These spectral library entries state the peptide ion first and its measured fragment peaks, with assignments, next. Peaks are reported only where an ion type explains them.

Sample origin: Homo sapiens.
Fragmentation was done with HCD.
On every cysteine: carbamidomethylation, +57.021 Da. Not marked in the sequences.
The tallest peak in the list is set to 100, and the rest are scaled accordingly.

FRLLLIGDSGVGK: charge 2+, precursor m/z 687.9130
204.137 [100] = y2+
928.571 [93] = b8+
1072.631 [74] = b10+
447.261 [71] = y5+
1143.700 [70] = a11+
1171.698 [59] = b11+
756.520 [35] = b6+
129.104 [34] = y1-H2O+
619.311 [31] = y7+
1228.723 [31] = b12+
643.435 [30] = b5+
186.126 [22] = y2-H2O+
678.910 [21] = precursor-H2O++
147.114 [21] = y1+
287.153 [18] = b2-NH3+
453.349 [18] = internal-LLLI
303.206 [17] = y3+
130.088 [14] = y1-NH3+
845.484 [13] = y9+
400.239 [12] = b3-NH3+
1044.637 [12] = a10+
530.350 [12] = b4+
732.398 [12] = y8+
304.180 [11] = b2+
360.227 [11] = y4+
Assignment confidence: 99%

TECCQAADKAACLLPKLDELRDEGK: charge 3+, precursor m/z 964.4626
1299.686 [100] = y11+
650.346 [87] = y11++
887.759 [59] = y23+++
1071.558 [40] = y19++
1107.073 [28] = y20++
1592.677 [24] = b14+
958.450 [22] = precursor-H2O+++
391.128 [20] = b3+
1171.612 [20] = y21++ M+1
133.043 [19] = immonium C(cam)
231.096 [19] = b2+
978.529 [18] = y17++
1074.527 [17] = y9+
1251.125 [17] = y22++
203.102 [16] = a2+
1331.138 [16] = y23++
226.155 [15] = internal-PK
683.764 [13] = b12++
1036.046 [13] = y18++
961.451 [13] = y8+
1206.476 [13] = b11+
1171.104 [12] = y21++
750.252 [11] = b6+
1412.755 [11] = y12+
914.980 [11] = y16++ M+1
706.881 [10] = y12++
1479.589 [9] = b13+
1162.600 [9] = y21-NH3++
914.486 [8] = y16++
834.418 [8] = y22+++
Assignment confidence: 99%

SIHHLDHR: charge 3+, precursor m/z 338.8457
173.129 [100] = a2+
407.708 [99] = y6++
312.179 [68] = y2+
175.119 [25] = y1+
110.072 [25] = immonium H
503.238 [19] = internal-HHLD
272.141 [18] = y6+++
540.291 [16] = y4+
677.346 [10] = y5+
275.127 [9] = internal-HH
398.703 [7] = y6-H2O++
427.205 [6] = y3+
309.835 [6] = y7+++
352.183 [5] = b6++
Assignment confidence: 99%

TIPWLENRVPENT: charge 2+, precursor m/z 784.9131
187.145 [100] = a2+
284.141 [74] = internal-PW
256.146 [73] = internal-PW-CO
1071.551 [55] = y9+
958.465 [30] = y8+
460.207 [26] = y4+
159.093 [25] = immonium W
829.423 [23] = y7+
796.417 [22] = internal-PWLENR
1257.631 [18] = y10+
227.104 [17] = internal-PE
215.141 [17] = b2+
1354.685 [15] = y11+
341.148 [13] = internal-PEN
234.110 [13] = y2+
1010.550 [12] = b8+
199.109 [10] = internal-PE-CO
216.100 [10] = y2-H2O+
397.226 [10] = internal-IPW
217.083 [9] = y2-NH3+
120.066 [6] = y1+
442.196 [5] = y4-H2O+
443.181 [5] = y4-NH3+
Assignment confidence: 99%